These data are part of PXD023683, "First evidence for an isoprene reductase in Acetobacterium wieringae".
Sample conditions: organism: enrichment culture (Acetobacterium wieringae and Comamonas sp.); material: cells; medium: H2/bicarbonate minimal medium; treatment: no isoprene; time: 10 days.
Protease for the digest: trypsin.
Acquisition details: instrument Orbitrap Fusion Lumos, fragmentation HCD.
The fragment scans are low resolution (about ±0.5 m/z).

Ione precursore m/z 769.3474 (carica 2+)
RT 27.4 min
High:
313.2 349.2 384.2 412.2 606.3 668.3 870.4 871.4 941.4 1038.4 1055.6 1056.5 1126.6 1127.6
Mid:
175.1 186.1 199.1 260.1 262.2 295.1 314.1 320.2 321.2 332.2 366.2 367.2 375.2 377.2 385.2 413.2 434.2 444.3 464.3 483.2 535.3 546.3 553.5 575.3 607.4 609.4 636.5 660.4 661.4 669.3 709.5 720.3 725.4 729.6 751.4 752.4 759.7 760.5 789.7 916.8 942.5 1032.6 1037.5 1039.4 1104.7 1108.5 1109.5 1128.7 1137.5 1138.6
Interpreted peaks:
175.1: y1
262.2: y2
349.2: y3
464.3: y4
535.3: y5
606.3: y6
870.4: y8
941.4: y9
1055.6: y10
1126.6: y11
199.1: b2
313.2: b3
412.2: b4
483.2: b5
668.3: b7
332.2: y3-NH3
1037.5: y10-H2O
1109.5: y11-NH3
295.1: b3-H2O
384.2: a4
751.4: b8-H2O or y7-H2O
760.5: parent-H2O 2+
413.2: b4 iso1
607.4: y6 iso1
669.3: b7 iso1
871.4: y8 iso1
942.5: y9 iso1
1056.5: y10 iso1
1127.6: y11 iso1
Possible peptides:
1) (pyro)-QSNVANATYAADSSR (99%)
PTMs: cyclisation to pyroglutamate on the N-terminus | Chemical formula: C62H96N20O26 | Calculated mass: 1536.6805 Da | Mass error: -0.1 ppm | Matched intensity: 75% | Cleavages seen: 12 of 14 | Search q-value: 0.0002 | Residues the ladder does not order: Q1-S2, T8-Y9